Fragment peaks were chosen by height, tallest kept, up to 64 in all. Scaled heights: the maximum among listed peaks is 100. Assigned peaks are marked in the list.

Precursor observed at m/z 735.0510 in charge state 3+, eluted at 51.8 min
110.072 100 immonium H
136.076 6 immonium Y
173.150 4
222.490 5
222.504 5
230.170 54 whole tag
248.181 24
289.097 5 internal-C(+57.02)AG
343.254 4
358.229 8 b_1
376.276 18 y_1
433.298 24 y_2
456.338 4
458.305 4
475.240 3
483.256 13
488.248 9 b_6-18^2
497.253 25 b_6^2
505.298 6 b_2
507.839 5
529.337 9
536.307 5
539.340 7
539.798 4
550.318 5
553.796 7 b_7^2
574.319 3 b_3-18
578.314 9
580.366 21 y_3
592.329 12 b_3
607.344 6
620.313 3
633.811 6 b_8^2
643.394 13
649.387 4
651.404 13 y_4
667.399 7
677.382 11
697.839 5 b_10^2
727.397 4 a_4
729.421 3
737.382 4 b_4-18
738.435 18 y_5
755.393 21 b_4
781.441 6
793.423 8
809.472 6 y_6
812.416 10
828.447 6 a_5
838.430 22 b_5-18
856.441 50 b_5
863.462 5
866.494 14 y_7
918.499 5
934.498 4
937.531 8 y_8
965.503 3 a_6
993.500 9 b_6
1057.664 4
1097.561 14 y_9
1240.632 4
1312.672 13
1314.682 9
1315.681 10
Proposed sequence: (+229.16)-QFSYTHIC(+57.02)AGASAFGK(+229.16)
Estimated confidence: 99%
PTMs: a TMT 6/10/11-plex tag on the N-terminus, carbamidomethylation on C8 and a TMT 6/10/11-plex tag on K16
Molecular formula: C94[13C]8H153N23[15N]2O27S
Calculated mass: 2202.1298 Da
Intensity explained: 68%
Cleavages seen: 15 of 15
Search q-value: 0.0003
Protein's organism: Mus musculus
Measured neutral mass: 2202.131 Da

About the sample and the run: Material from Mus musculus was analysed. Experimental condition: strain: C57BL/6J; material: heart left ventricle. The proteins underwent trypsin digestion. The mass spectrometer used was Q Exactive, with HCD as the fragmentation method.